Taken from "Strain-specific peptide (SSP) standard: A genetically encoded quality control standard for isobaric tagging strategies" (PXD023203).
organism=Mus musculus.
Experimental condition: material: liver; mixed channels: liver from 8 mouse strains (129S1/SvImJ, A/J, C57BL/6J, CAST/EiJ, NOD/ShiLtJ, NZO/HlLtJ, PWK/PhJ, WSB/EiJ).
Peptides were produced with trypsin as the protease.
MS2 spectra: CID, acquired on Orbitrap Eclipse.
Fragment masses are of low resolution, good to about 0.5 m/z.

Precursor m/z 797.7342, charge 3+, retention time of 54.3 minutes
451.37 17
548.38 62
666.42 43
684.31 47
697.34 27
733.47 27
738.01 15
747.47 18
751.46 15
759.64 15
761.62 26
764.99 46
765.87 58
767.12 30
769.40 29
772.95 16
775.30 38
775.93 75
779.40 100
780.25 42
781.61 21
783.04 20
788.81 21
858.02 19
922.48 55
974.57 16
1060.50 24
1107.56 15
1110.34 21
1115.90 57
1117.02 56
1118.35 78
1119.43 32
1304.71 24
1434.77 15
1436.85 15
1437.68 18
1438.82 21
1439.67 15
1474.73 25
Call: [+304.2071]-NNGQNLDEDLGHCEPK[+304.2071] - 0.99
Formula: C87[13C]14H161N25[15N]4O35S | Calculated monoisotopic mass: 2390.1782 Da | Precursor mass error: +1.1 ppm | Bonds covered: 7 of 15 | From protein: GrpE protein homolog 1, mitochondrial (Grpel1, Q99LP6) | Taxon: Mus musculus | Precursor neutral mass: 2390.181 Da | Residues the ladder does not order: N1-D7, E8-D9, H12-C13
Fragment annotation:
mz,ion
451.37,y1
548.38,y2
974.57,y6
666.42,y9++
1060.50,b7
1304.71,b9
1474.73,b11
738.01,b11++
858.02,b13++
922.48,b14++